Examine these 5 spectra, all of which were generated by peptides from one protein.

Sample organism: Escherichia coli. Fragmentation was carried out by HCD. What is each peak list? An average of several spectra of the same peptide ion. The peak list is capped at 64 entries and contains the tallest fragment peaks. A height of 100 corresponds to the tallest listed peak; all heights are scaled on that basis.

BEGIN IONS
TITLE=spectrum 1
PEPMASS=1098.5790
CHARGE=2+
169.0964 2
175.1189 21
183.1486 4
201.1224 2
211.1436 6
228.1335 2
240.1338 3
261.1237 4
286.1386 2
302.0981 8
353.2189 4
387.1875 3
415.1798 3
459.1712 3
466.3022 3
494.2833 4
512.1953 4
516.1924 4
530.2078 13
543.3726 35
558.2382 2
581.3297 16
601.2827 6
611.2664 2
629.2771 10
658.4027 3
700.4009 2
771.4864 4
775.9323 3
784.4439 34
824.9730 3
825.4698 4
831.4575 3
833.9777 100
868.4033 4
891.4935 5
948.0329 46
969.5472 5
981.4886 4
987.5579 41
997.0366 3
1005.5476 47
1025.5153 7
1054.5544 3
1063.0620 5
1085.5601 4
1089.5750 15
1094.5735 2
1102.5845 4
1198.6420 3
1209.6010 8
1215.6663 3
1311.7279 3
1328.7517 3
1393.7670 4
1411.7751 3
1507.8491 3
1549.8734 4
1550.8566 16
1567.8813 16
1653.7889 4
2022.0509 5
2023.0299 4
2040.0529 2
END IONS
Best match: AN(deam)DIDVPAALIDSEIDVLRR
P(correct): 99%
Ions assigned: 169.0964 = internal-PA, 175.1189 = y1, 240.1338 = internal-PAA, 302.0981 = b3, 353.2189 = internal-PAAL, 387.1875 = a4, 415.1798 = b4, 459.1712 = internal-N(deam)DID, 466.3022 = internal-PAALI, 512.1953 = b5-18, 530.2078 = b5, 543.3726 = y4, 581.3297 = internal-PAALID, 601.2827 = a6, 611.2664 = b6-18, 629.2771 = b6, 658.4027 = y5, 700.4009 = y12^2, 771.4864 = y6, 775.9323 = y14-17^2, 784.4439 = y14^2, 824.9730 = y15-18^2, 825.4698 = y15-17^2, 833.9777 = y15^2, 868.4033 = b9, 891.4935 = y16^2, 948.0329 = y17^2, 969.5472 = y8-18, 981.4886 = b10, 987.5579 = y8, 997.0366 = y18-17^2, 1005.5476 = y18^2, 1054.5544 = y19-17^2, 1063.0620 = y19^2, 1085.5601 = y9-17, 1089.5750 = parent-18^2, 1094.5735 = b11, 1102.5845 = y9, 1198.6420 = y10-17, 1209.6010 = b12, 1215.6663 = y10, 1311.7279 = y11-17, 1328.7517 = y11, 1549.8734 = y14-18, 1550.8566 = y14-17, 1567.8813 = y14, 1653.7889 = b16, 2022.0509 = b19, 2023.0299 = b19 isotope

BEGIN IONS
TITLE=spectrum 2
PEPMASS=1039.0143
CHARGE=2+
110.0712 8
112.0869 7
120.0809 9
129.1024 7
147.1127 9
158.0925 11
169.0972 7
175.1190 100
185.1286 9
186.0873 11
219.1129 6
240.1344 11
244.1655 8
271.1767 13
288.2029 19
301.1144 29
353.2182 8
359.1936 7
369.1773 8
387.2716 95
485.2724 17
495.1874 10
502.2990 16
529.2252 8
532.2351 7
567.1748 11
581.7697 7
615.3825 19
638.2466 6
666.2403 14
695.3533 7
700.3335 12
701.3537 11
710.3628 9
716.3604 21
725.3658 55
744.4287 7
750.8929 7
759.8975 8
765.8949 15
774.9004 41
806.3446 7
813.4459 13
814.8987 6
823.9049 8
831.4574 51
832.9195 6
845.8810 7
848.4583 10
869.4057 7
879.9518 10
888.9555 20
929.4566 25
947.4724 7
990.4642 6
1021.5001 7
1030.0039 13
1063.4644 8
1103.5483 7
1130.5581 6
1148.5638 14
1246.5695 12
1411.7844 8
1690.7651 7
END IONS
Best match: ANDIDVPAALIDSEIDVLR, carrying a potassium ion in place of a proton (+37.956 Da) at an undetermined site
P(correct): 99%
Ions assigned: 112.0869 = R-17 immonium, 158.0925 = a2, 169.0972 = internal-PA, 175.1190 = y1, 185.1286 = internal-AL, 186.0873 = b2, 240.1344 = internal-PAA, 271.1767 = y2-17, 288.2029 = y2, 301.1144 = b3, 353.2182 = internal-PAAL, 387.2716 = y3, 485.2724 = y4-17, 502.2990 = y4, 615.3825 = y5, 744.4287 = y6, 813.4459 = y7-18, 823.9049 = y15-17^2, 831.4574 = y7, 879.9518 = y16-18^2, 888.9555 = y16^2, 929.4566 = y8-17, 1030.0039 = parent-18^2, 1246.5695 = b12, 1411.7844 = y13, 1690.7651 = b16

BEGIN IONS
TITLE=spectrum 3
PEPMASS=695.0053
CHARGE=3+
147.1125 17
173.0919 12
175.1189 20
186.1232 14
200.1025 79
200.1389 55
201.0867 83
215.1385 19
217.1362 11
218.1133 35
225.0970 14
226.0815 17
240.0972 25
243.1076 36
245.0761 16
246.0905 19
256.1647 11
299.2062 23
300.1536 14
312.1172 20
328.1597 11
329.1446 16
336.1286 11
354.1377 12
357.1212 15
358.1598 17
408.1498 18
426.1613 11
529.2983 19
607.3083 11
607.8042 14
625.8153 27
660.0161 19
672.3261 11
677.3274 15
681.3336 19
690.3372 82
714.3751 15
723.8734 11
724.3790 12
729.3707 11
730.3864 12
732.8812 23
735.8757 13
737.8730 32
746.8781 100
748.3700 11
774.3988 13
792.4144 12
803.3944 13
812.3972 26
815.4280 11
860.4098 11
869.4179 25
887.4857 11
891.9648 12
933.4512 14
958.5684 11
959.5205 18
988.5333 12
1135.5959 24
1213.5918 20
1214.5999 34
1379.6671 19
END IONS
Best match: AKVTEKETTFN(deam)ELMNQQA
P(correct): 99%
Ions assigned: 200.1025 = y2-18, 200.1389 = b2, 201.0867 = y2-17, 218.1133 = y2, 243.1076 = internal-NQ, 245.0761 = internal-N(deam)E, 246.0905 = internal-MN, 299.2062 = b3, 328.1597 = y3-18, 329.1446 = y3-17, 358.1598 = internal-N(deam)EL, 529.2983 = b5, 625.8153 = b11^2, 681.3336 = b12-18^2, 690.3372 = b12^2, 737.8730 = b13-18^2, 746.8781 = b13^2, 803.3944 = b14-18^2, 812.3972 = b14^2, 860.4098 = b15-18^2, 869.4179 = b15^2, 887.4857 = b8, 933.4512 = b16^2, 988.5333 = b9, 1135.5959 = b10, 1379.6671 = b12

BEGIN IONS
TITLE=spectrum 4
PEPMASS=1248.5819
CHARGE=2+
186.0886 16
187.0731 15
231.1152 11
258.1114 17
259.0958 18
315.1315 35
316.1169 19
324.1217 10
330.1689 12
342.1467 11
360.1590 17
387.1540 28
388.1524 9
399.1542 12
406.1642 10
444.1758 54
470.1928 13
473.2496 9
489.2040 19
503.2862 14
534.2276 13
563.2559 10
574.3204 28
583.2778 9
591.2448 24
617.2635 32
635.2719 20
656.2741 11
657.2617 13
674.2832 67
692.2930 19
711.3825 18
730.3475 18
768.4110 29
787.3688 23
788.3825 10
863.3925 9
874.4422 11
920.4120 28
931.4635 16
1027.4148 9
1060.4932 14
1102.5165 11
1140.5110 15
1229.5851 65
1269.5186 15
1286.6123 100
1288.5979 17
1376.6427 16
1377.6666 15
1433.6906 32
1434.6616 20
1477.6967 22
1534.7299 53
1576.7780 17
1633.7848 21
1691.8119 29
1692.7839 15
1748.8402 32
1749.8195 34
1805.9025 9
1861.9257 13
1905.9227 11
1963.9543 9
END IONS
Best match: AGEEFTIDVTFPEEYHAENLKG
P(correct): 99%
Ions assigned: 258.1114 = b3, 315.1315 = internal-AEN, 316.1169 = internal-GEE, 330.1689 = internal-TID, 387.1540 = b4, 388.1524 = internal-EEF-18, 406.1642 = internal-EEF, 534.2276 = b5, 617.2635 = b6-18, 635.2719 = b6, 656.2741 = internal-PEEYH, 730.3475 = b7-18, 768.4110 = y7, 863.3925 = b8, 931.4635 = y8, 1060.4932 = y9, 1286.6123 = y11, 1433.6906 = y12, 1534.7299 = y13, 1633.7848 = y14, 1748.8402 = y15, 1749.8195 = y15 isotope, 1861.9257 = y16

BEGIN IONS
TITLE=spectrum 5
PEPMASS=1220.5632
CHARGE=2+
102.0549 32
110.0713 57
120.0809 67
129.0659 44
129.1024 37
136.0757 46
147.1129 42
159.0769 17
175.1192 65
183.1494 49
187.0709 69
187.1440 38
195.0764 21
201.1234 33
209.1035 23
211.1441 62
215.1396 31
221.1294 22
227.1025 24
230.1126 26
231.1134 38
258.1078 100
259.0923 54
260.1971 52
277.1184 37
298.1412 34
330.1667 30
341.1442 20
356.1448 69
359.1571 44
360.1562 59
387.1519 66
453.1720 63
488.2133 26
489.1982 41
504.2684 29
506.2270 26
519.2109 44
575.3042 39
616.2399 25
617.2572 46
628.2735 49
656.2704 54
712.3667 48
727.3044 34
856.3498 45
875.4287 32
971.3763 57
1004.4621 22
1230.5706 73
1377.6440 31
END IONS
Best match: AGEEFTIDVTFPEEYHAEN(deam)LK
P(correct): 99%
Ions assigned: 102.0549 = E immonium, 110.0713 = H immonium, 120.0809 = F immonium, 129.0659 = b2, 129.1024 = y1-18, 136.0757 = Y immonium, 147.1129 = y1, 230.1126 = a3, 258.1078 = b3, 260.1971 = y2, 330.1667 = internal-TID, 356.1448 = internal-PEE, 359.1571 = a4, 387.1519 = b4, 453.1720 = internal-HAEN(deam), 504.2684 = y4, 519.2109 = internal-PEEY, 575.3042 = y5, 617.2572 = b6-18, 656.2704 = internal-PEEYH, 712.3667 = y6, 727.3044 = internal-PEEYHA, 875.4287 = y7, 1004.4621 = y8, 1230.5706 = y10, 1377.6440 = y11

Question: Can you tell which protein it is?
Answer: Trigger factor (tig, P0A850).

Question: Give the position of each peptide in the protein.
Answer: AGEEFTIDVTFPEEYHAENLK (207-227), AGEEFTIDVTFPEEYHAENLKG (207-228), ANDIDVPAALIDSEIDVLR (297-315), ANDIDVPAALIDSEIDVLRR (297-316), AKVTEKETTFNELMNQQA (415-432).

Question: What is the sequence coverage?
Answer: Coverage by residue: 60 of 432 (14%).